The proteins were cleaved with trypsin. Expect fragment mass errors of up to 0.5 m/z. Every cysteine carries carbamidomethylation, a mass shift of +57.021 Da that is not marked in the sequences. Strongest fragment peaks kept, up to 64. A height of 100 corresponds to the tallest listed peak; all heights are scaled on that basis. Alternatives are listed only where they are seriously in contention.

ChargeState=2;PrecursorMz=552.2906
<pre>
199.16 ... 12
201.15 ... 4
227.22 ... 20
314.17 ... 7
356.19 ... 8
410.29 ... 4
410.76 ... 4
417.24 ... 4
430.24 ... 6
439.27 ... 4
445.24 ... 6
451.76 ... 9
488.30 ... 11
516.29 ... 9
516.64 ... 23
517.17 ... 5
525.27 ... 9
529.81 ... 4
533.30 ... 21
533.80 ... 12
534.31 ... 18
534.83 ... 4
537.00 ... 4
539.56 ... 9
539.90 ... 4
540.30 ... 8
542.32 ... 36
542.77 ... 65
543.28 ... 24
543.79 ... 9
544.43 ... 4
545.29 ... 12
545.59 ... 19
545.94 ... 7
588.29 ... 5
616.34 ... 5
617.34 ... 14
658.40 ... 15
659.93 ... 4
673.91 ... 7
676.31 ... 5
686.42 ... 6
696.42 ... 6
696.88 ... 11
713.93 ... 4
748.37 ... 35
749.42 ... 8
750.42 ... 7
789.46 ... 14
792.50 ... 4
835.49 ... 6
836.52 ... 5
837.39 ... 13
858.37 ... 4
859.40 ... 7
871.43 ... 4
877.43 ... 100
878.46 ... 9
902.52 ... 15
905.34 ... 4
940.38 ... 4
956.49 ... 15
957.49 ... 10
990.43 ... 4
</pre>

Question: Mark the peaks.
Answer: 488.30 y4, 617.34 y5 +E, 748.37 y6 +M, 877.43 y7 +E, 439.27 y7²⁺, 990.43 y8 +L, 227.22 b2 +LL, 356.19 b3 +E, 616.34 b5 +ME, 858.37 b7 +NQ, 957.49 b8 +V, 859.40 y7-H2O, 940.38 b8-NH3, 199.16 a2, 588.29 a5, 749.42 y6 isotope, 878.46 y7 isotope

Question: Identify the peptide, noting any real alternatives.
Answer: LLEMENQVK
Reliability: 99%

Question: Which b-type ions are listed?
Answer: b2, b3, b5, b7 and b8.

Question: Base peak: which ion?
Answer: The signal at m/z 877.43 corresponds to y7, namely the last 7 residues (EMENQVK), charge 1+.

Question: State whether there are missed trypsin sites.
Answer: Count: 0.